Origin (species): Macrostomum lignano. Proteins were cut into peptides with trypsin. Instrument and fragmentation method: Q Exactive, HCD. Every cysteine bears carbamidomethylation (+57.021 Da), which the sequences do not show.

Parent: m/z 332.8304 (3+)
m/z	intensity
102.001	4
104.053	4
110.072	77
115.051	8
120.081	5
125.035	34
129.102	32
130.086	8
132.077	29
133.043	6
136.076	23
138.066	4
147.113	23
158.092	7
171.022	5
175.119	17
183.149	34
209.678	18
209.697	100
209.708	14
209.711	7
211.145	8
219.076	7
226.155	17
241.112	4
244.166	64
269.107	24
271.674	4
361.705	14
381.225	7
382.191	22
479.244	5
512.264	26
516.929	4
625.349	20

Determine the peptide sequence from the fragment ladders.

The 3+ precursor at m/z 332.8304 corresponds to a neutral mass of 995.469 Da.

y series, C-terminal end first, starting from the mass of water plus a proton (19.018):
y1 147.113: +128.095 = K
y2 244.166: +97.053 = P
y3 381.225: +137.059 = H
y4 512.264: +131.039 = M
y5 625.349: +113.085 = L/I
Last y ion to MH+: 371.13 = an open gap

Putting the steps together: {371.13}LMHPK. This is not a full sequence. Mass does not tell L from I, so L stands for either.

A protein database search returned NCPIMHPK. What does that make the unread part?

NC(+57.02)P accounts for the 371.13 gap (calc. 371.126).
Peptide mass: 995.468 Da (calculated).

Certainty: 99%
Peaks accounted for: imm(M) (104.053), imm(H) (110.072), y1-H2O+ (129.102), y1-NH3+ (130.086), imm(C(cam)) (133.043), y1+ (147.113), y2-H2O+ (226.155), y2+ (244.166), y6++ (361.705), y3+ (381.225), IMH internal (382.191), PIMH internal (479.244), y4+ (512.264), y5+ (625.349)